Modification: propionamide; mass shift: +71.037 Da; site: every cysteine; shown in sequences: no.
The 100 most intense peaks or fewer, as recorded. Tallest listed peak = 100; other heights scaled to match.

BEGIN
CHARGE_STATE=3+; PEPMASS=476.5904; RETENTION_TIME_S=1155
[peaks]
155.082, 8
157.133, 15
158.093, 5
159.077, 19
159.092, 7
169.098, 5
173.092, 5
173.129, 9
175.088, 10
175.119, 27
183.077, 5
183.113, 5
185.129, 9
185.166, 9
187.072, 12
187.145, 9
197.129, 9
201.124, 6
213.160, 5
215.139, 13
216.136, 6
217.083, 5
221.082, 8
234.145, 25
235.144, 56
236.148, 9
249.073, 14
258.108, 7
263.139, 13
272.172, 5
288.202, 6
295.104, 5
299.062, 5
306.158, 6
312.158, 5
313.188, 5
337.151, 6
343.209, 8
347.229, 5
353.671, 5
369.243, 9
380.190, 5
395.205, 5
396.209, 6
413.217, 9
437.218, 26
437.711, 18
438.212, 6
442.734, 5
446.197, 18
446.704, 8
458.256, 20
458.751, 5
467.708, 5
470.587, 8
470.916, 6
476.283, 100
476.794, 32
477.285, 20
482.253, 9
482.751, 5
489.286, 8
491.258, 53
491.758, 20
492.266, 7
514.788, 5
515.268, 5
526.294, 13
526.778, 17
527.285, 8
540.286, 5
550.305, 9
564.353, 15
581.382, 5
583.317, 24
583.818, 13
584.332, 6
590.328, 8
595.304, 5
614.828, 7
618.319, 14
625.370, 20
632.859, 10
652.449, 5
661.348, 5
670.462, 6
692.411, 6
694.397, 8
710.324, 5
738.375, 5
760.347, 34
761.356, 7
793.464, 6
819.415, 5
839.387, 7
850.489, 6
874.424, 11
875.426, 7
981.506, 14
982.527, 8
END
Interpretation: YVLAPHRDELSK
How sure: confident
Mods: none
Precursor error: -5.2 ppm
Matched intensity: 28%
Bond coverage: 7 of 11
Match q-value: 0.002
Termini: one end was not made by the enzyme
Annotated peaks:
* 216.136 = y2-H2O
* 234.145 = y2
* 235.144 = a2
* 236.148 = a2 13C
* 263.139 = b2
* 306.158 = int(APH)
* 347.229 = y3
* 442.734 = y7^2
* 458.256 = y4-H2O
* 470.587 = prec-H2O^3
* 482.253 = y8-H2O^2
* 482.751 = y8-H2O^2 13C
* 491.258 = y8^2
* 491.758 = y8^2 13C
* 526.778 = y9^2
* 583.317 = y10^2
* 583.818 = y10^2 13C
* 632.859 = y11^2
* 981.506 = y8

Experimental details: Proteolytic enzyme: trypsin. The fragmentation method was HCD, and the measurements were made on Orbitrap Exploris 240.